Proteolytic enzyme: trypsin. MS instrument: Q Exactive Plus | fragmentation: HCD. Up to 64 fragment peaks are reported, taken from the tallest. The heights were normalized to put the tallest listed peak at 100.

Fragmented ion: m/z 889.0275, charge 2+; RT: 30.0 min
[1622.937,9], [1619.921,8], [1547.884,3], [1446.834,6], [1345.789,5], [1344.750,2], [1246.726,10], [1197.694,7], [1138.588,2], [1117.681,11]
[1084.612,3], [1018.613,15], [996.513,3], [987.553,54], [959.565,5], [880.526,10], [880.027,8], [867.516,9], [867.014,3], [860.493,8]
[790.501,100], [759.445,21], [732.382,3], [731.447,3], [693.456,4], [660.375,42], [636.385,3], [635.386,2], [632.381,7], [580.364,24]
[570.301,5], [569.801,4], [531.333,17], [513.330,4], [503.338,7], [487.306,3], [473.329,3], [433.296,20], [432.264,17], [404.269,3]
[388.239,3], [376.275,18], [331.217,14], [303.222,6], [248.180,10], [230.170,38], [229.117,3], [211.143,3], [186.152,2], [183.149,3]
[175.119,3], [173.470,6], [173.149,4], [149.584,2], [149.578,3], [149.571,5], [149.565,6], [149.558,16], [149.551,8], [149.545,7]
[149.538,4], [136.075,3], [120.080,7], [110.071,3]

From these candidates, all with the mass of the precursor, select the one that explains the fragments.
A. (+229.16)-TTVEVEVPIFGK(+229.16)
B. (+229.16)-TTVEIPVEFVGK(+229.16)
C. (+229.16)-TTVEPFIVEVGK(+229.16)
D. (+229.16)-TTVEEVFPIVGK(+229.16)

The answer is A, (+229.16)-TTVEVEVPIFGK(+229.16). In terms of matched b and y ions, the counts are 18 for A, 11 for B, 11 for C and 11 for D.

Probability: 99%
Peak labels: 120.080 [Imm-F], 183.149 [PI-CO internal], 211.143 [PI internal], 229.117 [VE internal], 230.170 [cleaved tag], 303.222 [a(1)], 331.217 [b(1)], 376.275 [y(1)], 404.269 [a(2)], 432.264 [b(2)], 433.296 [y(2)], 503.338 [a(3)], 531.333 [b(3)], 580.364 [y(3)], 632.381 [a(4)], 660.375 [b(4)], 731.447 [a(5)], 759.445 [b(5)], 790.501 [y(5)], 880.027 [parent-H2O++], 880.526 [parent-H2O++ M+1], 959.565 [a(7)], 987.553 [b(7)], 1018.613 [y(7)], 1084.612 [b(8)], 1117.681 [y(8)], 1197.694 [b(9)], 1246.726 [y(9)], 1344.750 [b(10)], 1345.789 [y(10)], 1446.834 [y(11)]